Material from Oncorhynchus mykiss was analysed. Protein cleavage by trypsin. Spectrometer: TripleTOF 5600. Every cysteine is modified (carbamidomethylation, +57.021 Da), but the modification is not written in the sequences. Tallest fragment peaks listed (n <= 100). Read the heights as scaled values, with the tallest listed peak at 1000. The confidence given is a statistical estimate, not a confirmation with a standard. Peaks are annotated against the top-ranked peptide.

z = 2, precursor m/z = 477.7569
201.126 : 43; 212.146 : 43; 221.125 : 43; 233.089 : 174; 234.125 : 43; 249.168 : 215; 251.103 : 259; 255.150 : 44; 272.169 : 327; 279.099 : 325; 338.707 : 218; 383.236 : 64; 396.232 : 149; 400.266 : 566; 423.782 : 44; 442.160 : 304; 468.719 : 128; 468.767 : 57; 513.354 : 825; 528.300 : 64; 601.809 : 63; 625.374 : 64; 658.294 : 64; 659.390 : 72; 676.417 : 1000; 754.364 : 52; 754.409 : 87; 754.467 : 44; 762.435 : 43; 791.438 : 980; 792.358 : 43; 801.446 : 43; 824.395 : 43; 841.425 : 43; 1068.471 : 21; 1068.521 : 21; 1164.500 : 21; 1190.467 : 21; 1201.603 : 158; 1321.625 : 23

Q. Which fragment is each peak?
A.
251.10	a2
255.15	y2-NH3
272.17	y2
279.10	b2
338.71	y5++
383.24	y3-NH3
400.27	y3
442.16	b3
513.35	y4
659.39	y5-NH3
676.42	y5
791.44	y6

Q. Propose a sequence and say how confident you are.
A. YDYLKPR, very strong, 99%

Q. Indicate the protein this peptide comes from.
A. ATP synthase F(0) complex subunit e, mitochondrial (A0A8C7UFE0), residues 30 to 36; the same sequence is also encoded elsewhere (other genes: 3).

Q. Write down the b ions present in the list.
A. b2 and b3.

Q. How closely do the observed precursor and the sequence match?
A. The calculated value is m/z 477.7558, and the resulting error is +2.3 ppm.